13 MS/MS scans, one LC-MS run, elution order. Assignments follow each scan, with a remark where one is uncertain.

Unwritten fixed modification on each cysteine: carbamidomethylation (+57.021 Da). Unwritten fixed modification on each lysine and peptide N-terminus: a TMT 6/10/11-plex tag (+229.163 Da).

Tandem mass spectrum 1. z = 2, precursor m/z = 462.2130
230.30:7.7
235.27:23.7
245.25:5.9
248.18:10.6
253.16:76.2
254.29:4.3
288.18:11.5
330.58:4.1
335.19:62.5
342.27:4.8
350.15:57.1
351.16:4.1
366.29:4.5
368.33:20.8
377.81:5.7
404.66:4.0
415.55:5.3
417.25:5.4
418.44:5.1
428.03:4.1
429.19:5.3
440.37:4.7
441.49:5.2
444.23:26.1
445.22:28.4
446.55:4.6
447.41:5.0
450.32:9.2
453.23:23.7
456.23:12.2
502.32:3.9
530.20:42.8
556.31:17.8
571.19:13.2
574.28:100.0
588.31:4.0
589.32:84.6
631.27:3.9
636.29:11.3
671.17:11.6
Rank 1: unidentified

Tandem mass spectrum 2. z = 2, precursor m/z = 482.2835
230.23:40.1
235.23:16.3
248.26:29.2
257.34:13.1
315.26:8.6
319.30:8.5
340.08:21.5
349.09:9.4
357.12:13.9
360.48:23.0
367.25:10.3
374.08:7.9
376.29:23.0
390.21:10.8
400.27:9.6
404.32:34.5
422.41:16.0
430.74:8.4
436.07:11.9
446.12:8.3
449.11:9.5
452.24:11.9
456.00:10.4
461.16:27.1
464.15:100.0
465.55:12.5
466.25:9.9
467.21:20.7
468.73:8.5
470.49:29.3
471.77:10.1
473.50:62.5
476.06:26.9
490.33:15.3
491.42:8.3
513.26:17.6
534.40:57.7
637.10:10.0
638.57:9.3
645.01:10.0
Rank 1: no peptide assigned

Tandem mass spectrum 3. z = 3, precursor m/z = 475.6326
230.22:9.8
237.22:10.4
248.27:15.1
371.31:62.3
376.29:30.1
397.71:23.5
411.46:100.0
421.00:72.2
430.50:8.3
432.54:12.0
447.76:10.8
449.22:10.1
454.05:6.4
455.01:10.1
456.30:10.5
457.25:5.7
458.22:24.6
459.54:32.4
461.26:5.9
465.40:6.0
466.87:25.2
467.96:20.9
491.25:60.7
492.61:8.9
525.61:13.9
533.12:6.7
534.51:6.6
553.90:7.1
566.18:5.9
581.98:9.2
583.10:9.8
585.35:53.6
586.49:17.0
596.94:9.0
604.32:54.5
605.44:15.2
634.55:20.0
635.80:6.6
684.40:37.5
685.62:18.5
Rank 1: ILEVHIDK, likely, 80%; alternatively another sequence or form, unlikely, 20%
Peak assignments:
- y4++, 371.31
- y1, 376.29
- b5++, 411.46
- y5++, 421.00
- b2, 456.30
- y2, 491.25
- b7++, 525.61
- b3, 585.35
- b3 isotope, 586.49
- y3, 604.32
- y3 isotope, 605.44
- b4, 684.40

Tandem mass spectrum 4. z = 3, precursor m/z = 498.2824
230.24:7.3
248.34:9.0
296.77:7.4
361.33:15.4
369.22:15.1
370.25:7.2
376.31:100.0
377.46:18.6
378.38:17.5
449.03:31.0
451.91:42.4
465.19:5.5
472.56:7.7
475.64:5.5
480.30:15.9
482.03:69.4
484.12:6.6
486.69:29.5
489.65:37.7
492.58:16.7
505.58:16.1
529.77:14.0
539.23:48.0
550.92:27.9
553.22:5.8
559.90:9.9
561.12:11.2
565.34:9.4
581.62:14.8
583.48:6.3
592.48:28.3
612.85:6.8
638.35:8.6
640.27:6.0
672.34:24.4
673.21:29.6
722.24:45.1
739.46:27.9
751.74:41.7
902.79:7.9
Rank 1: no confident match

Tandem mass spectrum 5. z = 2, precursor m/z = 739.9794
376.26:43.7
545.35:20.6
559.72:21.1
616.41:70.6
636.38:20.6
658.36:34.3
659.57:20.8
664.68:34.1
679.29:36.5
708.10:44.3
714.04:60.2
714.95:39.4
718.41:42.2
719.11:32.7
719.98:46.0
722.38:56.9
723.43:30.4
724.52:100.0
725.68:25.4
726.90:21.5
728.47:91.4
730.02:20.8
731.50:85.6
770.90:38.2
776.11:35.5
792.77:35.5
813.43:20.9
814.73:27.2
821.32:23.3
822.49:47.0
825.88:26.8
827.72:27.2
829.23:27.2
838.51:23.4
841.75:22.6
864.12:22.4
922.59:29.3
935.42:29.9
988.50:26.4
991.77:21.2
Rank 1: no peptide assigned

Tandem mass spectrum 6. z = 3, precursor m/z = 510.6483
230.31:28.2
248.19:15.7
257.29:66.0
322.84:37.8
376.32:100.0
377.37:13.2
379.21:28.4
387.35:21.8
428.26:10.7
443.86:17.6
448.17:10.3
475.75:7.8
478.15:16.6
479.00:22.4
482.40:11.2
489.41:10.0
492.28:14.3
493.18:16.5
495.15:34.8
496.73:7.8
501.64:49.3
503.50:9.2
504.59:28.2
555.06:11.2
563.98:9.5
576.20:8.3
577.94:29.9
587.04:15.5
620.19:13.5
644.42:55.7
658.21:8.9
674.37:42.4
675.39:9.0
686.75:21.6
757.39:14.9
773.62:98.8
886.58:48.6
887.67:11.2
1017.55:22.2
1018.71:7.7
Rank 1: no reliable match

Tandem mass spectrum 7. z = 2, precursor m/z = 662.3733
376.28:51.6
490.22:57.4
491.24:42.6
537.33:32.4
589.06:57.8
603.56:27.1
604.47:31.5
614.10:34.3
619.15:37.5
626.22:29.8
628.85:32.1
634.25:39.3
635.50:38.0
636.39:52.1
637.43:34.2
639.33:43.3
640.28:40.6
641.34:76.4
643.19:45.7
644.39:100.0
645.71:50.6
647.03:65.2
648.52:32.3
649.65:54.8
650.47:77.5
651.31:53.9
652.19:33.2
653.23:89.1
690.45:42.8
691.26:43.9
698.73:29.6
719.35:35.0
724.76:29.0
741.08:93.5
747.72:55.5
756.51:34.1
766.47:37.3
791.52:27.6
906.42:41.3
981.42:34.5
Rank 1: unknown

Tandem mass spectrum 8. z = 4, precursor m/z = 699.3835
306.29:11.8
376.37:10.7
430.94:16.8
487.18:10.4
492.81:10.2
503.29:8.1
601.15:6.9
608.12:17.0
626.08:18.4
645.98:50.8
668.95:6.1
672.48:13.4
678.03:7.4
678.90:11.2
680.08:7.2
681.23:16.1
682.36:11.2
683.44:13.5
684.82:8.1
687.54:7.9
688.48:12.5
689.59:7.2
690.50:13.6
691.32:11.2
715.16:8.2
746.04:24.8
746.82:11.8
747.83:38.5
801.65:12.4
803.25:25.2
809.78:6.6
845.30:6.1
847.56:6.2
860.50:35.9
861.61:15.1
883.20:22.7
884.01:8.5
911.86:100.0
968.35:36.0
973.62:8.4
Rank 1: CLPFIIGCNPTILHVHELYIR, probable, 90%
PTMs: only the fixed ones
Precursor mass error: +0.8 ppm
Order taken from the database: C1-L2, P3-F4, P10-R21
Peak assignments:
- b2, 503.29
- y15+++, 608.12
- y16+++, 645.98
- y17+++, 683.44
- y11-H2O++, 688.48
- y12++, 746.04
- y13++, 803.25
- b5, 860.50
- b5 isotope, 861.61
- y14++, 883.20
- y15++, 911.86
- y16++, 968.35
- b6, 973.62

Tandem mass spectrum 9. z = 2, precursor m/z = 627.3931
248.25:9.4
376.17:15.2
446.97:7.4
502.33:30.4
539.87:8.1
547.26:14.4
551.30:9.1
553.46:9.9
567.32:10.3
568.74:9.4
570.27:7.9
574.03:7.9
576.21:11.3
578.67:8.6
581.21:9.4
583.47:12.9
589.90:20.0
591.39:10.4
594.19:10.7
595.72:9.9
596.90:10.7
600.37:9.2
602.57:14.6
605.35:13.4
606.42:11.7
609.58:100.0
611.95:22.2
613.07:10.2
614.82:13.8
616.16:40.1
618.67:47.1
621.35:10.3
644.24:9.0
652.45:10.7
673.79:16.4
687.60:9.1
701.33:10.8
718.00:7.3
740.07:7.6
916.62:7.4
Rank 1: not identified

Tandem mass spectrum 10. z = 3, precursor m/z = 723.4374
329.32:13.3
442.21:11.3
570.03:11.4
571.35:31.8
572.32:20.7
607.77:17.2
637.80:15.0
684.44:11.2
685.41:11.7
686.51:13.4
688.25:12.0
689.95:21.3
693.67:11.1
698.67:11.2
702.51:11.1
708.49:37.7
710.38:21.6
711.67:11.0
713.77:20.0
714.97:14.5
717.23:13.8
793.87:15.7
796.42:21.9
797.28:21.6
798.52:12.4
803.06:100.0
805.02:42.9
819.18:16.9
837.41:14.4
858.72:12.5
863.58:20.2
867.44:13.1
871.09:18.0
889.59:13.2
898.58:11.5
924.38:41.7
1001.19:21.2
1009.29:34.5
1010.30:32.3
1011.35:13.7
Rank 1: no confident match

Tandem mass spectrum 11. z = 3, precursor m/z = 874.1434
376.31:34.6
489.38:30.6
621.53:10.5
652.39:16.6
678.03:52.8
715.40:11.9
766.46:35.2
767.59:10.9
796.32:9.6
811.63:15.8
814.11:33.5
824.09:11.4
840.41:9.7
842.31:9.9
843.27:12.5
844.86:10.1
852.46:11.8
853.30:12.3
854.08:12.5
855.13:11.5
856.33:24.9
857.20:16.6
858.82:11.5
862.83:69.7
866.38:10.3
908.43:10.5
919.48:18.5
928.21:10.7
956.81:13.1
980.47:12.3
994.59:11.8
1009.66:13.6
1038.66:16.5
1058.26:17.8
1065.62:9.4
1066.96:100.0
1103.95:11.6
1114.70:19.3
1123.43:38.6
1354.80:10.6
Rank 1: LFTFQFNNLGNTDINYIK, probable, 90%
PTMs: only the fixed ones
Precursor mass error: -0.7 ppm
Order taken from the database: L1-Q5, F6-N8, G10-T12, D13-I14
Peak assignments:
- y1, 376.31
- y2, 489.38
- b8++, 621.53
- y3, 652.39
- b9++, 678.03
- y4, 766.46
- y4 isotope, 767.59
- b12++, 814.11
- b5, 866.38
- b14++, 928.21
- y6, 994.59
- b16++, 1066.96
- b17++, 1123.43
- b9, 1354.80

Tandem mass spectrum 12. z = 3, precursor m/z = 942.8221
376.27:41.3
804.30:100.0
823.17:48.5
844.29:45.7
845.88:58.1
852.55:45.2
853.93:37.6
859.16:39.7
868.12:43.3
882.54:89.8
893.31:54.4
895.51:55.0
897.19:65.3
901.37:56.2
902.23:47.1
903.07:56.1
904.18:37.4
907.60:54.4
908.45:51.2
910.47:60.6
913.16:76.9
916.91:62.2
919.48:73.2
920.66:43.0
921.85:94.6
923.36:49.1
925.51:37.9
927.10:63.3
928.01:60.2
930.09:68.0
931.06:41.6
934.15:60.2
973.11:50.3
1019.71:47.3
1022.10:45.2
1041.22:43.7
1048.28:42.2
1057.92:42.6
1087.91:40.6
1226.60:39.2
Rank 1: unassigned

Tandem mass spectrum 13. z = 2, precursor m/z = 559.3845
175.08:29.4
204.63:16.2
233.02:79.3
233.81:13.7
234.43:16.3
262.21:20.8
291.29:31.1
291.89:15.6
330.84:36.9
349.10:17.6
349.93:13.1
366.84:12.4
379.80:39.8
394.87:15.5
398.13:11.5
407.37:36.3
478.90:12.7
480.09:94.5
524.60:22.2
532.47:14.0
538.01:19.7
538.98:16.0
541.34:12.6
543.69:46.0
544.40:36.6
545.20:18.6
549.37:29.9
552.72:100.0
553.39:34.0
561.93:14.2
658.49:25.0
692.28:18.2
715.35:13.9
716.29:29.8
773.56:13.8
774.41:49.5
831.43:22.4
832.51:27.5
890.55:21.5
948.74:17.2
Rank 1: unknown

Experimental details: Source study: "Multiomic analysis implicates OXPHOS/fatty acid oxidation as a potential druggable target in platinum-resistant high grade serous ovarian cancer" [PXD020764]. The sample was obtained from Homo sapiens. Paired high grade serous ovarian cancer cell lines taken from three patients before and after acquiring platinum resistance were treated with carboplatin (8 and 24 hours) or vehicle, in biological triplicate, and profiled by multiomics to find pathways linked to resistance. These runs are the acetylome of the cell lines, multiplexed as six TMT-10plex groups, each with a pooled bridge channel. Protease for the digest: trypsin. Note that the data were acquired on Orbitrap Fusion with CID fragmentation. Fragments were measured at unit resolution, so match them within 0.5 m/z.